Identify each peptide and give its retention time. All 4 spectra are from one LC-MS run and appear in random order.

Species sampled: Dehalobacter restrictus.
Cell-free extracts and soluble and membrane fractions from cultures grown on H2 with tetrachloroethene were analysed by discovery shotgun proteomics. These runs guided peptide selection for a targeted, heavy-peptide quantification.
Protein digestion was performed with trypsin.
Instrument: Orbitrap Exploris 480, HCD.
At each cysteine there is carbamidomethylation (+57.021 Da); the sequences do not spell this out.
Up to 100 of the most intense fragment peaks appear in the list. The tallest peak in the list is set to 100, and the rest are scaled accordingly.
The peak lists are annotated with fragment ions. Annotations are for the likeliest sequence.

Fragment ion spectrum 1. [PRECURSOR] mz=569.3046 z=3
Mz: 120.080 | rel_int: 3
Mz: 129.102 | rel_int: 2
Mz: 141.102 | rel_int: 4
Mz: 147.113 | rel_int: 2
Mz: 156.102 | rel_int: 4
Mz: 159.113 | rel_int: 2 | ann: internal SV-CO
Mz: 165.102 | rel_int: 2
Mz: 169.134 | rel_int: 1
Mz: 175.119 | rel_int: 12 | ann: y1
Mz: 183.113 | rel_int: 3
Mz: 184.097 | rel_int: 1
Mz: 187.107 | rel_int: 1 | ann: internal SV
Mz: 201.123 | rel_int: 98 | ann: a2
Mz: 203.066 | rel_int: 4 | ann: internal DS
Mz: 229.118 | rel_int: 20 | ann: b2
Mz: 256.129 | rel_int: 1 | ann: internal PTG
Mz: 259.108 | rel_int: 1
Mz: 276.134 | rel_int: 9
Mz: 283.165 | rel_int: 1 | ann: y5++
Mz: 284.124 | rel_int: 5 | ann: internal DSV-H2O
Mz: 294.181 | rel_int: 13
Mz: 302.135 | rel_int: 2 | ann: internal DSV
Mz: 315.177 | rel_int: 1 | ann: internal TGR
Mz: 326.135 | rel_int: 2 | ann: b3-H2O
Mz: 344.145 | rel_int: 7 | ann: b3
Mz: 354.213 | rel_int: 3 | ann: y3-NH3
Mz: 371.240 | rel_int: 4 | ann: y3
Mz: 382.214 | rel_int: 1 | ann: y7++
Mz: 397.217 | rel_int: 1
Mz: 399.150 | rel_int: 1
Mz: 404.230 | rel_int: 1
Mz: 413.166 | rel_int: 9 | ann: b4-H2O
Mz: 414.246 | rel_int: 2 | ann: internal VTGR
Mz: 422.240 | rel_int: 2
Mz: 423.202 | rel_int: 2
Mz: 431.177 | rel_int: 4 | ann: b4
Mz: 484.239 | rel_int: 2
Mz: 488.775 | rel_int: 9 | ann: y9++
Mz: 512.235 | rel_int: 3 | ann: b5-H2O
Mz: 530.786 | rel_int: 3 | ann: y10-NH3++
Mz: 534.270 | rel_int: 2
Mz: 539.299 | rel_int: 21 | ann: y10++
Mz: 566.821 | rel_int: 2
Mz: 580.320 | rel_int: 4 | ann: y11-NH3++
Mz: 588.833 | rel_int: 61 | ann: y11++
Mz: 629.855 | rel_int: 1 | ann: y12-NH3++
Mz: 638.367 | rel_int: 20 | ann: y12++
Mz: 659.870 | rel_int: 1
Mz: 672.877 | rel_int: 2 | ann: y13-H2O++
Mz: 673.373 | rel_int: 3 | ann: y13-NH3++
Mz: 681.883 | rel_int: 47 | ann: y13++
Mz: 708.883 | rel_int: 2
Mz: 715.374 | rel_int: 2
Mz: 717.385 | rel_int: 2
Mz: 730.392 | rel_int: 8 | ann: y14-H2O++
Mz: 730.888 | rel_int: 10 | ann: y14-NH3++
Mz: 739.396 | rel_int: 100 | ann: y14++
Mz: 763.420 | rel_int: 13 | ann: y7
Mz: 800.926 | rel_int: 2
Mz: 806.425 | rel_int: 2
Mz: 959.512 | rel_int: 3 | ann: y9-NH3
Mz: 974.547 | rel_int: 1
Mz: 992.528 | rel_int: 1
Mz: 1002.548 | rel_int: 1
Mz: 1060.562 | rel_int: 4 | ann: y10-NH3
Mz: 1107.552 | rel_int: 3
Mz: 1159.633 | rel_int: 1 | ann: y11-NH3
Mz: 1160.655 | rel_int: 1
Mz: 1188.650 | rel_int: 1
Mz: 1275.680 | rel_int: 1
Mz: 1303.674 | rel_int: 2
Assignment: DIDSVVTGRPTGHPVR
Probability correct: 0.99
Elution time: 46.4 minutes

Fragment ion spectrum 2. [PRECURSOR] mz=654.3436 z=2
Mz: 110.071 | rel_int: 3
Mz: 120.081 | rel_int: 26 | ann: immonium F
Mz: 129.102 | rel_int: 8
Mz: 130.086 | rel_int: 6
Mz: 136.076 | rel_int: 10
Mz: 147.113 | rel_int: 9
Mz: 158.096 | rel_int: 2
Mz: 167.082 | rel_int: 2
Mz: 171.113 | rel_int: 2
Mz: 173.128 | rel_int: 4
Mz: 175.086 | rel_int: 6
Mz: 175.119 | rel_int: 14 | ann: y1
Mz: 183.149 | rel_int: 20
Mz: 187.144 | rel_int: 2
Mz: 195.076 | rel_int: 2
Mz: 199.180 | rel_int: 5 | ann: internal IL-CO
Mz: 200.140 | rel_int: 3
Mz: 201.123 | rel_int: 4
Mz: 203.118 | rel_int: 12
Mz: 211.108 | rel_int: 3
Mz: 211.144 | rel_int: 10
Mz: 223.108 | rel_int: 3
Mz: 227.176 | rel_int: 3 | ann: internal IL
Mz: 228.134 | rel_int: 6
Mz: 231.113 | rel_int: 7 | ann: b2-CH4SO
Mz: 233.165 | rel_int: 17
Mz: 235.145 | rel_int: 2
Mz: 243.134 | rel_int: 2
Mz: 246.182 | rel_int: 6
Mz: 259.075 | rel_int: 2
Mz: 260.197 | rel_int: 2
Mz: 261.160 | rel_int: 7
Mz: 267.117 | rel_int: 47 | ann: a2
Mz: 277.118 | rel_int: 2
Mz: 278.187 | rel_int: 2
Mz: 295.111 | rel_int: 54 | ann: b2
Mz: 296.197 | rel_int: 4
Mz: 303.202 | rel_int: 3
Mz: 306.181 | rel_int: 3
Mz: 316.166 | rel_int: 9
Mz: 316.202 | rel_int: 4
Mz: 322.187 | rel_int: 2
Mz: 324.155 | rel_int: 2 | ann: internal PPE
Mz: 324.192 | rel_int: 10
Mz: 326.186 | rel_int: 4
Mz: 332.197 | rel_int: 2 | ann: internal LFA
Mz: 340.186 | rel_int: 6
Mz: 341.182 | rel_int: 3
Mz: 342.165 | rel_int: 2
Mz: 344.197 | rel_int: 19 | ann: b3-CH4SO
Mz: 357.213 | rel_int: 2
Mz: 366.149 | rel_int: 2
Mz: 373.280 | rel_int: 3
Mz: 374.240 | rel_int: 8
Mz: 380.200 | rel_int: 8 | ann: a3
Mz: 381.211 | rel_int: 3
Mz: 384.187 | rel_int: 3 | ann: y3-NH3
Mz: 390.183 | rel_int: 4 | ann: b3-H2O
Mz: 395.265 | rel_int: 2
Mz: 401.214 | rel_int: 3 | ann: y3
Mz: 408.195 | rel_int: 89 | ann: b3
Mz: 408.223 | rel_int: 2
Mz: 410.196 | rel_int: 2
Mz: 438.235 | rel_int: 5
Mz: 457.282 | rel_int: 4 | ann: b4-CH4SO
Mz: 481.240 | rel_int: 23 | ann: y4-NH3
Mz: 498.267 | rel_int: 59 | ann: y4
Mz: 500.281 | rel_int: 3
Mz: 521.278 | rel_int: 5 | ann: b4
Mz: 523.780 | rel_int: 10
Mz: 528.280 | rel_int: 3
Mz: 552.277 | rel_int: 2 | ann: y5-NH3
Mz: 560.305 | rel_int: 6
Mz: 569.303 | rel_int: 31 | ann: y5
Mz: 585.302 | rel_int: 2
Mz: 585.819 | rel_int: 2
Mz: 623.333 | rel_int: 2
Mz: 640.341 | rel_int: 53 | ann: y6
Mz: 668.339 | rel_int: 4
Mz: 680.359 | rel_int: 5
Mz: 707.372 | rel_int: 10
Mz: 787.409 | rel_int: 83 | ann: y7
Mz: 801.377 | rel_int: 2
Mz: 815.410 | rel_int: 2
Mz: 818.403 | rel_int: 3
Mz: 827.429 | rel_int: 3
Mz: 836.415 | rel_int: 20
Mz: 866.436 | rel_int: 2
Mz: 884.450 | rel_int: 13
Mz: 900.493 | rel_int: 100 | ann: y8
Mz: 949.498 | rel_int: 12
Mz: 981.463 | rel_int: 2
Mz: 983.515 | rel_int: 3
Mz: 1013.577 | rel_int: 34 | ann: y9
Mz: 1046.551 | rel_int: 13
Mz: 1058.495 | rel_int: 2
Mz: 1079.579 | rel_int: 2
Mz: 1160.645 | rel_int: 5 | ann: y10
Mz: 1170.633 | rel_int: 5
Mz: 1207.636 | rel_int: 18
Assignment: M(+15.99)FILFAAPPER
Probability correct: 0.99
Looks chimeric with: FLPLEFGEAGVK/2 at m/z 653.86, with y1 at 147.113, y2 at 246.182, b2 at 261.160, y3 at 303.202, y4 at 374.240, y6 at 560.305, y7 at 707.372, y8 at 836.415, y9 at 949.498, y10 at 1046.551
Elution time: 67.6 minutes

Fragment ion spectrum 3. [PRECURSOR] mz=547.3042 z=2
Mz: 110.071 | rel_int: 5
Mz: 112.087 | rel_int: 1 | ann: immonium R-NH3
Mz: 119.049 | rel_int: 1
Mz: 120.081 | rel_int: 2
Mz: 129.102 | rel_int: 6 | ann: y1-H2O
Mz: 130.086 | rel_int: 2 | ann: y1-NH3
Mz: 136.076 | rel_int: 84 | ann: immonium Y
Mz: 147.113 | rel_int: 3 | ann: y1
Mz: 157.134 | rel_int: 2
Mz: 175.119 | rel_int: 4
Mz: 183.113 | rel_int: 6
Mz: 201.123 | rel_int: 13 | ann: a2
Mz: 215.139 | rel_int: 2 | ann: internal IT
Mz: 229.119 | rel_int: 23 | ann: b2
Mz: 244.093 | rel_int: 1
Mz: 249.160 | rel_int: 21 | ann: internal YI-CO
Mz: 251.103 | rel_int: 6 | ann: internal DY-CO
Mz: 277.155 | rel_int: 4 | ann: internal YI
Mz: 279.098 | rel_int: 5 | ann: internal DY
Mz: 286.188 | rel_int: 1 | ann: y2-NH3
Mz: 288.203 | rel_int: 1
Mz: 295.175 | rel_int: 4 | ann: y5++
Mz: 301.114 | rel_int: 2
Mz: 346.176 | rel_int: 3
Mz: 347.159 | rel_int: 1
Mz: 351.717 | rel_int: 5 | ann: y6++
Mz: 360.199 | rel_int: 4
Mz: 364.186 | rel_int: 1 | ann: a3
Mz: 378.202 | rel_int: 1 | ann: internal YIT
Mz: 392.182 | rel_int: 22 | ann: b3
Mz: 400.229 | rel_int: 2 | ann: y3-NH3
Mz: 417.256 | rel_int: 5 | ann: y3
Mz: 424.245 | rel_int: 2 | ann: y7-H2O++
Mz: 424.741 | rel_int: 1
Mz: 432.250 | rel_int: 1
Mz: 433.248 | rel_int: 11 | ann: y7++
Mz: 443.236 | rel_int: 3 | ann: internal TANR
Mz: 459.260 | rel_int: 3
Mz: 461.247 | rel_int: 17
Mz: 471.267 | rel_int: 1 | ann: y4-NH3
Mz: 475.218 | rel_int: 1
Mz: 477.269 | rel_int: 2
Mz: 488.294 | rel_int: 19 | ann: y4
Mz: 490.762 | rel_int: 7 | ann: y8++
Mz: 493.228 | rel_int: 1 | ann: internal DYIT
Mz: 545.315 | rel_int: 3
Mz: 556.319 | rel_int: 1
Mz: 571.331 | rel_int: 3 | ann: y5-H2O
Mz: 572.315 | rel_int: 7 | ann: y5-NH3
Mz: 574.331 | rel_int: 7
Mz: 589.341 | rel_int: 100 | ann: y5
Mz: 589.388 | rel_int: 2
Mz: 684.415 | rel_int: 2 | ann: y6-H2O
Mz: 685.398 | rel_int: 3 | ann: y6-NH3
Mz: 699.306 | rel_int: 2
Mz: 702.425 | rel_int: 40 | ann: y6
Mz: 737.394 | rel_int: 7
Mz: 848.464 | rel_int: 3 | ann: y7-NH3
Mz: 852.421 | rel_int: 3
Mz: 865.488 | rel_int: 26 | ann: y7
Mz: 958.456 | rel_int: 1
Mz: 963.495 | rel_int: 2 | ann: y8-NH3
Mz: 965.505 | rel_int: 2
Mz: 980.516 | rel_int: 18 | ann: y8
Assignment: LDYITANRK
Probability correct: 0.99
Elution time: 41.6 minutes

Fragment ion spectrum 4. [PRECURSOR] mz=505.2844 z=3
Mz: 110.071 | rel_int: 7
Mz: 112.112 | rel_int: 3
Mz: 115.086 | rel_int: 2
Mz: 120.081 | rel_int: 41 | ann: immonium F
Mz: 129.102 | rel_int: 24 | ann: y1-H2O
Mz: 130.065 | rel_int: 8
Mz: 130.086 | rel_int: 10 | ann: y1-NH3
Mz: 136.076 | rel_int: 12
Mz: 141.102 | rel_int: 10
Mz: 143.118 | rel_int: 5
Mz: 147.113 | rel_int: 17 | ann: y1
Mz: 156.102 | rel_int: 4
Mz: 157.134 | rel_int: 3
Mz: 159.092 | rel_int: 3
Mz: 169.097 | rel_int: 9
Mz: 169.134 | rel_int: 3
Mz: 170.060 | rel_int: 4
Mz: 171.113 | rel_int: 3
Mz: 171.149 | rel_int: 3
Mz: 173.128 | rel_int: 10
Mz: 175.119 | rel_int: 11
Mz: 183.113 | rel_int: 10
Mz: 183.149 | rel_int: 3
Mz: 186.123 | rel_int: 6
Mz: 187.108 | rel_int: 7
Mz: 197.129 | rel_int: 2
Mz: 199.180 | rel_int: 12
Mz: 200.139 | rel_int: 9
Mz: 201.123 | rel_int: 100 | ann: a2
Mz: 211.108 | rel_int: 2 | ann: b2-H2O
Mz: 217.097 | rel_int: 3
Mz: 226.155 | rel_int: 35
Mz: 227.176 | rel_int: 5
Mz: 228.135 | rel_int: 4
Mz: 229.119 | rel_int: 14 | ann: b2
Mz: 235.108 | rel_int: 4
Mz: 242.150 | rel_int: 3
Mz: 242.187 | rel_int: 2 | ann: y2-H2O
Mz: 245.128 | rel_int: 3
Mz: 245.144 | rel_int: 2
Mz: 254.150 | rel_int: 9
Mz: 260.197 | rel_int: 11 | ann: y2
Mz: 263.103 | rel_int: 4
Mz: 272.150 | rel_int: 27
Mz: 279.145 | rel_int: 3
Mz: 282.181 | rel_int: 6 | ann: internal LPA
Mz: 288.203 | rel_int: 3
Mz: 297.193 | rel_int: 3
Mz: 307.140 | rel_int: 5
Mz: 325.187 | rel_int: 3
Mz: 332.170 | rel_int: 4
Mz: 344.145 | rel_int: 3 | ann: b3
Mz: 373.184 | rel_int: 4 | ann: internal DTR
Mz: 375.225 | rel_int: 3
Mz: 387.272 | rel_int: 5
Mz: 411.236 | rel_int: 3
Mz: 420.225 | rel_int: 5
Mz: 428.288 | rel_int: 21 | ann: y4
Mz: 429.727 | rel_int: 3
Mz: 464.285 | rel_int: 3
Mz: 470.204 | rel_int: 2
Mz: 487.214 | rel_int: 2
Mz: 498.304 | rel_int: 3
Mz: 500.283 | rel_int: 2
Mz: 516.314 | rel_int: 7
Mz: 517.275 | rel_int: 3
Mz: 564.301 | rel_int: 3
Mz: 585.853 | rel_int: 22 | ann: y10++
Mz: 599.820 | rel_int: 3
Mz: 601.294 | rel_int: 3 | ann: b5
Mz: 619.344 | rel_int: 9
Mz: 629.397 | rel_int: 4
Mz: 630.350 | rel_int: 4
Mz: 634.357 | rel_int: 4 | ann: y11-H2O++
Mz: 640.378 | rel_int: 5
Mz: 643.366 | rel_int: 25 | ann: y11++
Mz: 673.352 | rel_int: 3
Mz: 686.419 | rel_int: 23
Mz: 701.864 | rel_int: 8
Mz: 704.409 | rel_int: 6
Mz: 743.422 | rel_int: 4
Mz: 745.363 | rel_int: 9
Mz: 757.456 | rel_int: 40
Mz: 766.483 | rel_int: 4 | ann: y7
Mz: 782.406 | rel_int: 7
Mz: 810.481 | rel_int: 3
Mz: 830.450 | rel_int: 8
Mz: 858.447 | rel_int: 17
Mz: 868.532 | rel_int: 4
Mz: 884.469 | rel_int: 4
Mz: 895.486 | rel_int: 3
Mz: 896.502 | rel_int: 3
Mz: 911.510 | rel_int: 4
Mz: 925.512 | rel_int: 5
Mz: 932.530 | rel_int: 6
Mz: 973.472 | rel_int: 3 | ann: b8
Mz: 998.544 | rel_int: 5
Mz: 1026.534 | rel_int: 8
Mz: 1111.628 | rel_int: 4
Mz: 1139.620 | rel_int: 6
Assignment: DLDTRFPQLPALK
Probability correct: 0.99
Elution time: 64.5 minutes